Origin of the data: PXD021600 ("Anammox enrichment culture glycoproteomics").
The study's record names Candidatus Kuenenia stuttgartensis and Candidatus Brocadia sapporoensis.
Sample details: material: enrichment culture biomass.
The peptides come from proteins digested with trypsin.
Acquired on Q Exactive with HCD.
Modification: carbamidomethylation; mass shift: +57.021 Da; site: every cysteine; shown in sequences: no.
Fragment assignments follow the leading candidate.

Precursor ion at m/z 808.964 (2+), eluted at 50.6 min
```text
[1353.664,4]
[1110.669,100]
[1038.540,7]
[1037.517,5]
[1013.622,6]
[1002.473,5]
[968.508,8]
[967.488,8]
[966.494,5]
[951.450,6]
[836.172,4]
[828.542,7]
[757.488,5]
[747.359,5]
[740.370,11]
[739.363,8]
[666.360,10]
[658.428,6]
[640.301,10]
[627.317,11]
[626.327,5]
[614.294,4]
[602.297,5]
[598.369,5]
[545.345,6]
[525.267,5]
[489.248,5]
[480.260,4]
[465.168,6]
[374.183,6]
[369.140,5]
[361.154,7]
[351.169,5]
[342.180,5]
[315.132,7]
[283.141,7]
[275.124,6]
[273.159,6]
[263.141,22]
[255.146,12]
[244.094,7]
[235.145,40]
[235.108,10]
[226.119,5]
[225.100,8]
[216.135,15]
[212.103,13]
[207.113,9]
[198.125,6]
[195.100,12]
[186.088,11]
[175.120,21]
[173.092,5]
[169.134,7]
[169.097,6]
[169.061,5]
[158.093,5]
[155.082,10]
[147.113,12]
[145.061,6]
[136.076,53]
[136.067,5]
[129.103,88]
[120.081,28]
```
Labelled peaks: 175.120 (y1), 545.345 (y5), 658.428 (y6), 757.488 (y7), 828.542 (y8), 1013.622 (y10), 1110.669 (y11), 235.108 (b2), 480.260 (b10^2+), 158.093 (y1-NH3), 361.154 (b4-H2O), 489.248 (b5-H2O), 207.113 (a2), 255.146 (int(GSK-H2O)), 273.159 (int(GSK)), 283.141 (int(PNA)), 120.081 (F immonium)
Candidate peptides:
1. FSGSKPNAAVLVATVR	high, 99%
Modifications: none
Explained intensity: 32%
Bond coverage: 8 of 15
Stretches of unproven order: F1-S2, G3-K5, N7-A8, V12-V15
Looks chimeric with: YVANEAGAVVDQSYK (2+), giving 147.113 (y1), 263.141 (b2), 525.267 (y4), 640.301 (y5), 739.363 (y6), 966.494 (y9)